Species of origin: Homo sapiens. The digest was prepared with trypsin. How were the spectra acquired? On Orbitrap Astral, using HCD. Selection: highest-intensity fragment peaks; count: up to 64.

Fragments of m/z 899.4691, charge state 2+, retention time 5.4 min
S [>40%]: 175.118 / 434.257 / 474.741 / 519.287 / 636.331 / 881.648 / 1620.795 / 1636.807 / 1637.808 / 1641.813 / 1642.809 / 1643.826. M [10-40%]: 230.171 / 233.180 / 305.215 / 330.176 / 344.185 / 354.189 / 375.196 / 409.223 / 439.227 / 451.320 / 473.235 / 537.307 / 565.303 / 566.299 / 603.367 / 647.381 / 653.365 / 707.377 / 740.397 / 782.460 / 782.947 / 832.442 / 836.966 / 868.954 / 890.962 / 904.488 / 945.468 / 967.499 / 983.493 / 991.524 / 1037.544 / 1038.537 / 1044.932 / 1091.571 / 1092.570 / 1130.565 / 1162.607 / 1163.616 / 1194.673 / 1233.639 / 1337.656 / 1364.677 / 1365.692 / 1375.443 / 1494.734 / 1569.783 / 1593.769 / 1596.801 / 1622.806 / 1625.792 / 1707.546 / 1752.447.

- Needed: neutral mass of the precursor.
  1796.924 Da, obtained as 2 × (m/z − 1.00728).

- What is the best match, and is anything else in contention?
  [TMTpro]-EMAATSAAIETATAR
Certainty: 99%

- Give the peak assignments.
  b1: 434.257
y5: 519.287
y1: 175.118
b3: 636.331
y13: 1233.639
whole tag: 305.215
precursor-NH3++: 890.962
y8: 832.442
b4: 707.377
y12 13C: 1163.616
y14: 1364.677
b8: 1037.544
y12: 1162.607
y3-NH3: 330.176
a2: 537.307
b2: 565.303
y11: 1091.571

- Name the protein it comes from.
  Huntingtin-interacting protein 1 (HIP1, O00291), residues 786 to 800.

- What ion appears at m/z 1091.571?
  For m/z 1091.571, the assignment is y11: the last 11 residues (TSAAIETATAR), charge 1+.

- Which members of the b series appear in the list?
  b1, b2, b3, b4 and b8.

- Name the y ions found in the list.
  y1, y5, y8, y11, y12, y13 and y14.